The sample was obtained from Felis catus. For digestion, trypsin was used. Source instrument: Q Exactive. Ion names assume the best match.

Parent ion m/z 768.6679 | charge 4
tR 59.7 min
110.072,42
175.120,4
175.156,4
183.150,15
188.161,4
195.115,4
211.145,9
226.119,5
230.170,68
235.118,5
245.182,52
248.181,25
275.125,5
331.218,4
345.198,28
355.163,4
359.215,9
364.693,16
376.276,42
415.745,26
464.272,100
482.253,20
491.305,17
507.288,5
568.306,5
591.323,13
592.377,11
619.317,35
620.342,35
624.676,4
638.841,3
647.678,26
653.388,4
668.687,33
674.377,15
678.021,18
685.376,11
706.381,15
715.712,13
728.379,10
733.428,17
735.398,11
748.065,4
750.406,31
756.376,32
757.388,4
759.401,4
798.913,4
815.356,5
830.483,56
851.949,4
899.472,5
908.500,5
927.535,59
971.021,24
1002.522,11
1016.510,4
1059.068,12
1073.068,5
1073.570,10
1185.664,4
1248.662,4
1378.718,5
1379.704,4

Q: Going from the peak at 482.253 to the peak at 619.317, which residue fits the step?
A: The observed gap, 137.064, agrees with the residue mass of histidine (H), 137.059.

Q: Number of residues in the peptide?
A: Peptide length = 20 residues.

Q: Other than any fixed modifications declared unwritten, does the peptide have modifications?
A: Yes, the peptide carries a TMT 6/10/11-plex tag on the N-terminus, a TMT 6/10/11-plex tag on K7, carbamidomethylation on C13 and a TMT 6/10/11-plex tag on K20.

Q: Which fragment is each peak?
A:
y(1) +K[+229.1629]	376.276
y(2) +D	491.305
y(3) +E	620.342
y(4) +L	733.428
y(5) +P	830.483
y(5)^2	415.745
y(6) +P	927.535
y(6)^2	464.272
y(11)^2	750.406
b(1) +[+229.1629]-D	345.198
b(2) +H	482.253
b(3) +H	619.317
b(4) +H	756.376
b(7)^2 +PHK[+229.1629]	674.377
b(12)^3	624.676
b(13)^2 +C[+57.0215]	1016.510
b(13)^3	678.021
b(14)^2 +L	1073.068
b(14)^3	715.712
b(15)^3 +P	748.065
b(19)^3	899.472
a(3)	591.323
a(4)	728.379
internal LP-CO	183.150
internal PP	195.115
internal LP	211.145
internal PQ	226.119
internal HP	235.118
internal HH	275.125
internal PQE	355.163
internal PHK[+229.1629]	592.377
Imm-H	110.072
whole tag	230.170
b(14)^2 13C	1073.570

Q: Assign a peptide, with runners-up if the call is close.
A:
  [+229.1629]-DHHHPHK[+229.1629]PQELGC[+57.0215]LPPLEDK[+229.1629] 0.99

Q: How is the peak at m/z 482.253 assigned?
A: For m/z 482.253, the assignment is b(2): the first 2 residues (DH), charge 1+.

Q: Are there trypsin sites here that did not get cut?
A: Missed cleavages: none.

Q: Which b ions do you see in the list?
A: b1, b2, b3, b4, b7, b12, b13, b14, b15 and b19.

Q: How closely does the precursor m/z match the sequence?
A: Calculated m/z: 768.6668; error: +1.5 ppm.